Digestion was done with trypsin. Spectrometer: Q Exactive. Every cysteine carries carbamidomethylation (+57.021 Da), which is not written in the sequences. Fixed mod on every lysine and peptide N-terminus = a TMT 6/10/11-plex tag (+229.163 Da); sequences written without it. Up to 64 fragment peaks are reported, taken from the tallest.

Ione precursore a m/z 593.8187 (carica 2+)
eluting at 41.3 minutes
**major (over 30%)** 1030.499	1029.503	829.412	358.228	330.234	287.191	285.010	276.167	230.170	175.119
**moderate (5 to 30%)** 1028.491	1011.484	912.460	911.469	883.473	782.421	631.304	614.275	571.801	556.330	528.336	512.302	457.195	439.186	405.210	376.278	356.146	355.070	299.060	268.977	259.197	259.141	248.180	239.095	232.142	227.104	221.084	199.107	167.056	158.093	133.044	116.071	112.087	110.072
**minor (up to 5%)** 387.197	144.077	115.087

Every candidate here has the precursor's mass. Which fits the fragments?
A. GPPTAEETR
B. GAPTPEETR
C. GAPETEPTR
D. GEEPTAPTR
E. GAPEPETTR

Candidate B: GAPTPEETR. The matched b and y ions number 6 for A, 10 for B, 6 for C, 4 for D and 6 for E.

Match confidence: 0.99
Fragment ions: [(276.167, "y2"), (175.119, "y1"), (230.170, "tag ion"), (358.228, "b2"), (829.412, "y7"), (287.191, "b1"), (330.234, "a2"), (911.469, "b7"), (556.330, "b4"), (227.104, "PE internal"), (158.093, "y1-NH3"), (782.421, "b6"), (356.146, "PEE internal"), (259.141, "y2-NH3"), (405.210, "y3"), (199.107, "PT internal"), (528.336, "a4"), (631.304, "y5"), (259.197, "a1"), (112.087, "imm(R-NH3)"), (883.473, "a7"), (614.275, "y5-NH3"), (457.195, "TPEE internal"), (387.197, "y3-H2O")]